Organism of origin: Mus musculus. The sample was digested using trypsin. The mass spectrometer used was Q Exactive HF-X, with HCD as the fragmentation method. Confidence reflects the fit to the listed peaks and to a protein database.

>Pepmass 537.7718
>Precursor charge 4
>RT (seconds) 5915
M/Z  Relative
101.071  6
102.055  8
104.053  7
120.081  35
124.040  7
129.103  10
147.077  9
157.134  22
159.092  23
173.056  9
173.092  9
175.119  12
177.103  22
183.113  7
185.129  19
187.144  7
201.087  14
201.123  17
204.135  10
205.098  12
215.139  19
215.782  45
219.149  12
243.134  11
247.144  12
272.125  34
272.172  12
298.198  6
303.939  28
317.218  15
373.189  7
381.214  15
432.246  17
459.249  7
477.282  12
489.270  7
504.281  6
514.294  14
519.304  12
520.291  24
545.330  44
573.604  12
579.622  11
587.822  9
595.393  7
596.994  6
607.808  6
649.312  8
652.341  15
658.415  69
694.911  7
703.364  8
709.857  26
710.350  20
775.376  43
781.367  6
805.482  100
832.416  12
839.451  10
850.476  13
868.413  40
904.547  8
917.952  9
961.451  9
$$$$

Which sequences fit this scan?
LAEVWMDEYKEIFYRR
Assignment confidence: secure

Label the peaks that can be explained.
102.055 immonium E | 104.053 immonium M | 120.081 immonium F | 157.134 a2+ | 159.092 immonium W | 175.119 y1+ | 185.129 b2+ | 587.822 y8++ | 652.341 y9++ | 709.857 y10++ | 775.376 y11++ | 868.413 y12++ | 917.952 y13++

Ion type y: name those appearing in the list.
y1, y8, y9, y10, y11, y12 and y13.

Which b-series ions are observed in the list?
b2.